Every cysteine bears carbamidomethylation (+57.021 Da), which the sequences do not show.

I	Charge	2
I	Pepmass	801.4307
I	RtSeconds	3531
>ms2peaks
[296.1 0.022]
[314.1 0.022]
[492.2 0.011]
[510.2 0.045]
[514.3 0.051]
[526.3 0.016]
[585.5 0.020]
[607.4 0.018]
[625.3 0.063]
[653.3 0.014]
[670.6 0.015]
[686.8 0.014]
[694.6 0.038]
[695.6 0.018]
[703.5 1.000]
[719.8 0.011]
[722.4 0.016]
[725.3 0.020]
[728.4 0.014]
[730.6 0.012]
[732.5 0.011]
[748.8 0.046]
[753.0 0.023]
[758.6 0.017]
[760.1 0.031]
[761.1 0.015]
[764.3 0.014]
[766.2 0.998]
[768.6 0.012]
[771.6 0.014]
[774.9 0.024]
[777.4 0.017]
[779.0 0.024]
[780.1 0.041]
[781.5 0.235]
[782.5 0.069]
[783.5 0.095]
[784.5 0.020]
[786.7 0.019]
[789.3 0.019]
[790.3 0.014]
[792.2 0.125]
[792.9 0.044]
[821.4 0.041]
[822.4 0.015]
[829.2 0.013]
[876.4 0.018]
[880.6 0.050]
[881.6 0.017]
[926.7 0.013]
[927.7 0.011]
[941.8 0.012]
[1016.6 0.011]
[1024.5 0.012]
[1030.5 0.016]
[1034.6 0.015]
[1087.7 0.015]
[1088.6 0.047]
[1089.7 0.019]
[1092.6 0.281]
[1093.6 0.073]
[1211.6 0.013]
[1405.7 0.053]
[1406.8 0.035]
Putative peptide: PVPSEPDVPVAPLER (99%)
Formula: C72H116N18O23 | Monoisotopic mass: 1600.8461 Da | Precursor mass error: +0.5 ppm | Explained intensity: 53% | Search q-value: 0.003 | From protein: Nidogen-2 (Nid2, B5DFC9) | Residues: 445-459 | Taxon: Rattus norvegicus | Precursor neutral mass: 1600.847 Da | Residues the ladder does not order: P3-E5, P6-D7, P9-V10, P12-R15
Ions assigned: 703.5 -> y13^2, 1092.6 -> y10, 781.5 -> y7, 792.2 -> prec-18^2, 1093.6 -> y10 13C, 782.5 -> y7 13C, 1405.7 -> y13, 514.3 -> y4, 880.6 -> y8, 1088.6 -> b11, 510.2 -> b5, 821.4 -> b8, 1406.8 -> y13 13C, 753.0 -> y14^2, 585.5 -> y5, 1089.7 -> b11 13C, 881.6 -> y8 13C, 822.4 -> b8 13C

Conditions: Sample species: Rattus norvegicus. Conditions of this sample: strain: A10 (ATCC CRL-1476); material: aortic vascular smooth muscle cells; medium: high glucose DMEM with 10% fetal bovine serum; treatment: anti-beta-catenin antibody pull-down; extract: immunoprecipitate eluate. Proteins were subjected to digestion with trypsin. These are CID spectra acquired on LTQ Orbitrap Elite. Fragment masses are of low resolution, good to about 0.5 m/z.